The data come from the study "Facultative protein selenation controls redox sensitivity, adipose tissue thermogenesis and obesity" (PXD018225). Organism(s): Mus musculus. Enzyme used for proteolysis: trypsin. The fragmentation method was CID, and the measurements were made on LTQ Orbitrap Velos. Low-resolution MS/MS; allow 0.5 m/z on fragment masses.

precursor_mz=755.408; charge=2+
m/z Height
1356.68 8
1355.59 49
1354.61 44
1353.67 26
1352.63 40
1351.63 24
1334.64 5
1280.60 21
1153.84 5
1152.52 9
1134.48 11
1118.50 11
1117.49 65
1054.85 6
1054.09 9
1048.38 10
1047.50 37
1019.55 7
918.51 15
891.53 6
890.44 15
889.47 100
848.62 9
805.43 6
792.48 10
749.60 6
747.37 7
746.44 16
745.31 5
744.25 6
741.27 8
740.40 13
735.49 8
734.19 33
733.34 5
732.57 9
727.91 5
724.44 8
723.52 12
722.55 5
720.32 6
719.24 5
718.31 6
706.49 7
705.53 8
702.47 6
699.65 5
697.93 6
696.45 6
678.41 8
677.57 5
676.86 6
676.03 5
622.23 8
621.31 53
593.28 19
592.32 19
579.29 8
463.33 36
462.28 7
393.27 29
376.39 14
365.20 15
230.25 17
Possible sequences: {"(tmt)-YC(nem)PSIESK(tmt)": "almost certain"}
Calculated monoisotopic mass: 1508.7951 Da
Matched intensity: 51%
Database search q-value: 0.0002
Protein match: 5-taurinomethyluridine-[tRNA] synthase subunit MTO1, mitochondrial (Mto1, Q923Z3)
Organism: Mus musculus
Residues the ladder does not order: none
Peak assignments:
y1 376.39
y2 463.33
y3 592.32
y4 705.53
y5 792.48
y6 889.47
y7 1117.49
b1 393.27
b2 621.31
b3 718.31
b4 805.43
b5 918.51
b6 1047.50
b7 1134.48
a1 365.20
a2 593.28
a6 1019.55
parent-H2O^2+ 746.44
b2 M+1 622.23
y6 M+1 890.44
b6 M+1 1048.38
y7 M+1 1118.50